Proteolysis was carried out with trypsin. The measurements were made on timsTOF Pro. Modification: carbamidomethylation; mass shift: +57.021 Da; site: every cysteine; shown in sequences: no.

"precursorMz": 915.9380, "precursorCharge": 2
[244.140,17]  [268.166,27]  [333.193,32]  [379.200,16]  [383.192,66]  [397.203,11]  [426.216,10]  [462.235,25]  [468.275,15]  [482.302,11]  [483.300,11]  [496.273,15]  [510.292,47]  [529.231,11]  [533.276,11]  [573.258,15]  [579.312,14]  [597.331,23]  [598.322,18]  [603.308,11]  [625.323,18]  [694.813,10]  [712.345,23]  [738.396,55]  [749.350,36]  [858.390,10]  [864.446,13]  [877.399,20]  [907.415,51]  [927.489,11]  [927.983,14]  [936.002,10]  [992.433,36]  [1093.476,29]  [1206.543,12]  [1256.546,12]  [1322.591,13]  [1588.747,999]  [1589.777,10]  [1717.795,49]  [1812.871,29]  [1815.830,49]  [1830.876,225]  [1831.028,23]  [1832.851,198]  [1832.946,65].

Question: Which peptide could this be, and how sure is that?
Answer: IEPGIDITDQSEAEWK, near certain

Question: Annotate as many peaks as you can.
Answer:
268.166 → internal PGI
333.193 → y2
379.200 → b4-H2O
383.192 → internal PGID
397.203 → b4
462.235 → y3
496.273 → internal PGIDI
510.292 → b5
533.276 → y4
625.323 → b6
738.396 → b7
749.350 → y6
877.399 → y7
907.415 → p-NH3 2+
992.433 → y8
1093.476 → y9
1206.543 → y10
1588.747 → y14
1717.795 → y15
1830.876 → p

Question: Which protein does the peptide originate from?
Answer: Carboxymethylenebutenolidase (CCNA_03874, A0A0H3CEA0), residues 65 to 80.

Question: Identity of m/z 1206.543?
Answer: The peak at m/z 1206.543 is the ion y10, which here means the last 10 residues (ITDQSEAEWK), charge 1+.

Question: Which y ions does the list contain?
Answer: y2, y3, y4, y6, y7, y8, y9, y10, y14 and y15.